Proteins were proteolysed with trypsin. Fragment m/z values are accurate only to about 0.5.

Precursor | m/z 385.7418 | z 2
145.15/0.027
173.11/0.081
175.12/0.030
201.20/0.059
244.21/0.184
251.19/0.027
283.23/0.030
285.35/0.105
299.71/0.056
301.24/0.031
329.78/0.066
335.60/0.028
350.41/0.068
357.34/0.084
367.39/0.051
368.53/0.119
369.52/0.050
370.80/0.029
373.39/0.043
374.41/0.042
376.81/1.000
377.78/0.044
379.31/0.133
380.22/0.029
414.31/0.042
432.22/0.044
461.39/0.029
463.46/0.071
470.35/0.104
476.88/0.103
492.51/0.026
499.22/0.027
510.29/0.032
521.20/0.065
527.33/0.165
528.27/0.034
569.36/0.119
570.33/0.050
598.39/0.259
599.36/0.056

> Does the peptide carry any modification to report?
No, there is none to report.

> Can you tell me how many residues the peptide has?
Peptide length = 7 residues.

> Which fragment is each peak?
- 145.15: a2
- 173.11: b2
- 244.21: y2
- 283.23: b3-H2O
- 299.71: y5++
- 301.24: b3
- 357.34: y3
- 376.81: prec-H2O++
- 414.31: b4
- 470.35: y4
- 510.29: b5-NH3
- 527.33: b5
- 528.27: b5 iso1
- 598.39: y5
- 599.36: y5 iso1

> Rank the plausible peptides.
ATQLLPK
ID confidence: confident, 99%

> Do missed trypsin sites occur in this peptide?
The peptide contains none.

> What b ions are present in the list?
b2, b3, b4 and b5.

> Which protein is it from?
Nicalin (A0A8W8I8Q3), residues 459 to 465 (shared; other genes: 6).

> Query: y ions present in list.
y2, y3, y4 and y5.